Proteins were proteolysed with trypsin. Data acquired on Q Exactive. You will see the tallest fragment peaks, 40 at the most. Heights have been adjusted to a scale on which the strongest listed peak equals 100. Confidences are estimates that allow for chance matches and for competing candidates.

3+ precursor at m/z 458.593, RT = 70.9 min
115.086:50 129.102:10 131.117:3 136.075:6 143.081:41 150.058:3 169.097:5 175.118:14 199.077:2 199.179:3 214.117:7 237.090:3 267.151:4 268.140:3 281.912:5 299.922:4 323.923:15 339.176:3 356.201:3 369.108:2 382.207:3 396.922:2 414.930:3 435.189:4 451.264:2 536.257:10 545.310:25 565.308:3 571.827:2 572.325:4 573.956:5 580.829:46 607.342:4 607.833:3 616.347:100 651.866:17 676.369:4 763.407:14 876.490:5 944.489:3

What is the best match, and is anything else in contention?
AAAAGRIPTNYLR
Confidence: 99%

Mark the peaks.
616.347 y11++, 115.086 a2, 580.829 y10++, 143.081 b2, 545.310 y9++, 651.866 y12++, 763.407 y6, 175.118 y1, 214.117 b3, 136.075 imm. Y, 876.490 y7, 607.342 y11-H2O++, 565.308 y4, 356.201 int AAGR, 607.833 y11-NH3++, 382.207 y6++, 571.827 y10-H2O++, 451.264 y3

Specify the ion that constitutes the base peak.
m/z 616.347 is identified as y11++, representing the last 11 residues (AAGRIPTNYLR), charge 2+.

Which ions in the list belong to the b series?
b2 and b3.

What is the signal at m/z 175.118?
mz=175.118; ion=y1; description=the last residue (R), charge 1+